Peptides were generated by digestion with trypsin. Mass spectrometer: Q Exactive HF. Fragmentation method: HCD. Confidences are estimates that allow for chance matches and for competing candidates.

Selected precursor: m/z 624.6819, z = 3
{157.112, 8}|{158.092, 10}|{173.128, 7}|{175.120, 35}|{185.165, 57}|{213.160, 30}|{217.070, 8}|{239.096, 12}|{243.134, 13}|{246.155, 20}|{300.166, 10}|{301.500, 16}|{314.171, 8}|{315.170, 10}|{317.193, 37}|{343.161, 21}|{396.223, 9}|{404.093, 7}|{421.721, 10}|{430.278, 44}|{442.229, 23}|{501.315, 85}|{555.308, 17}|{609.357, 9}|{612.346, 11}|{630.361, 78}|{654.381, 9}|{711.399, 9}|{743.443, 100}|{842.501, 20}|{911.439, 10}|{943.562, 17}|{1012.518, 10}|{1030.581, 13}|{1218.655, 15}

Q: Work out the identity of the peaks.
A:
| m/z | ion |
|---|---|
| 175.12 | y1 +R |
| 246.16 | y2 +A |
| 317.19 | y3 +A |
| 430.28 | y4 +I |
| 501.32 | y5 +A |
| 630.36 | y6 +E |
| 743.44 | y7 +L |
| 842.50 | y8 +V |
| 943.56 | y9 +T |
| 1030.58 | y10 +S |
| 1218.66 | y12 +GM |
| 213.16 | b2 +VL |
| 442.23 | b5 +GGD |
| 555.31 | b6 +L |
| 654.38 | b7 +V |
| 711.40 | b8 +G |
| 158.09 | y1-NH3 |
| 300.17 | y3-NH3 |
| 612.35 | y6-H2O |
| 1012.52 | b11-H2O |
| 185.17 | a2 |
| 243.13 | LE internal |
| 314.17 | LEA internal |
| 343.16 | LGGD internal |

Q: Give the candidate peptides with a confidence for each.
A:
#1 VLGGDLVGMSTVLEAIAAR, probability 99%

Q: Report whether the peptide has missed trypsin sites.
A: Missed sites: 0.

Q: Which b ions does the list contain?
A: b2, b5, b6, b7 and b8.

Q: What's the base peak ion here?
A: That peak, m/z 743.443, is y7: the last 7 residues (LEAIAAR), charge 1+.